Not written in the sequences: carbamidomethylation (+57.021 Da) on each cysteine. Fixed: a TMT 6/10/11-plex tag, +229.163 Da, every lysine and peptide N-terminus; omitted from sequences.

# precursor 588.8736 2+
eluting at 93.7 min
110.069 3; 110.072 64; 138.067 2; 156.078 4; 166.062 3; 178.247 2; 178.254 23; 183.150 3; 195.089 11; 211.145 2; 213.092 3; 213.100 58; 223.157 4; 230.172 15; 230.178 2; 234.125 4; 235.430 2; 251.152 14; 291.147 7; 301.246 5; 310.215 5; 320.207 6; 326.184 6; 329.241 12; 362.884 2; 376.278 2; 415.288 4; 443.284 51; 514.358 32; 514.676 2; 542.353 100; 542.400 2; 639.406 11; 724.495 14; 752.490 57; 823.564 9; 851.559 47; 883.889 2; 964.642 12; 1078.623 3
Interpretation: VNVPIVLHG (confidence 0.50) or VNVPLVLHG (confidence 0.50)
Leucine and isoleucine cannot be told apart here.
Neutral mass: 1175.733 Da
Peak assignments (first sequence):
- 110.072: imm H
- 183.150: internal-PI-CO
- 195.089: y2-H2O+
- 211.145: internal-PI
- 213.100: y2+
- 223.157: internal-LH-CO
- 230.172: cleaved tag
- 251.152: internal-LH
- 301.246: a1+
- 310.215: internal-VPI
- 326.184: y3+
- 329.241: b1+
- 415.288: a2+
- 443.284: b2+
- 514.358: a3+
- 542.353: b3+
- 639.406: b4+
- 724.495: a5+
- 752.490: b5+
- 823.564: a6+
- 851.559: b6+
- 964.642: b7+

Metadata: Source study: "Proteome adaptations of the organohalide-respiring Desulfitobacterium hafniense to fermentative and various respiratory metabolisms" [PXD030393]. The sample was sourced from Desulfitobacterium hafniense DCB-2. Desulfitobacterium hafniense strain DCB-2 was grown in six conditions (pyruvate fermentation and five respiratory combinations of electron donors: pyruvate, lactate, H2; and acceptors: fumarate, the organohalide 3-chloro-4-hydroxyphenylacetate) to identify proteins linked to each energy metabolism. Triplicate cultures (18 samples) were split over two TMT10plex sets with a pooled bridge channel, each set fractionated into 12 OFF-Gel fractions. The sample: strain: DCB-2; material: cells; extract: OFF-Gel peptide fraction; fraction: 10. The digesting enzyme was trypsin. The peptide ions were fragmented by HCD; the mass spectrometer was Orbitrap Fusion Lumos.